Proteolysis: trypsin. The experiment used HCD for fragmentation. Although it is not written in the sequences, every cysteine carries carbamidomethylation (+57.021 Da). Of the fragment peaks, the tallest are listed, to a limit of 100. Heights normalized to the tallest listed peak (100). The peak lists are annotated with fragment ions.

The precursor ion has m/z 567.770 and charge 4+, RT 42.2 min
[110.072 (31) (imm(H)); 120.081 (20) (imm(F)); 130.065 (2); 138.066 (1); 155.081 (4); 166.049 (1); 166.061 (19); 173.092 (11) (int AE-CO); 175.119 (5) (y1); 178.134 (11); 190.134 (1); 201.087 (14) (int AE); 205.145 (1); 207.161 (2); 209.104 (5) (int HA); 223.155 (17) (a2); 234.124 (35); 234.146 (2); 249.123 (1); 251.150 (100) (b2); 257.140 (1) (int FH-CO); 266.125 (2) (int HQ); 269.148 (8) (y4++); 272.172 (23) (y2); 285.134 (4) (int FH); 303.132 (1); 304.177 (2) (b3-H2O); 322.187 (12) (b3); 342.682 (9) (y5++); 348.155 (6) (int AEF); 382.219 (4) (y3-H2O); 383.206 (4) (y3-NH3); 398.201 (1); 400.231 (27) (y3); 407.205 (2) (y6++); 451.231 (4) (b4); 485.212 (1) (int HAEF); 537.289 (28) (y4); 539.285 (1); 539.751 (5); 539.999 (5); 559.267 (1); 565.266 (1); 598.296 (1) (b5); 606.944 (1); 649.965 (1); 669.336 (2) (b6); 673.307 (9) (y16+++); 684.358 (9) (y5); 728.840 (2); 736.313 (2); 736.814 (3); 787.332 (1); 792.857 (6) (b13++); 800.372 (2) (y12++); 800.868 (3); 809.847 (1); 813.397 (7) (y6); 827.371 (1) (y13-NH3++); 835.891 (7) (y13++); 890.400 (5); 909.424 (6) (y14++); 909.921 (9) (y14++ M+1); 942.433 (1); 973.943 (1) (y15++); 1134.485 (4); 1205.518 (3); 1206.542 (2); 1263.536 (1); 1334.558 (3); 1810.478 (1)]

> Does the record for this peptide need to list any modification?
Yes, the following: deamidation on Q13.

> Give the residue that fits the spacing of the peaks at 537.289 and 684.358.
The gap comes to 147.069. The residue that fits is phenylalanine (F), residue mass 147.068.

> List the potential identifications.
LHAEFAAERDWEQ[Deamidated]FHQPR 0.99

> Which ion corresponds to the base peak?
m/z 251.150: b2, the first 2 residues (LH), charge 1+.

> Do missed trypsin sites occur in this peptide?
1, C-terminal to R9.

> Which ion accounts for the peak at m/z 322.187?
Peak at m/z 322.187, assigned b3: the first 3 residues (LHA), charge 1+.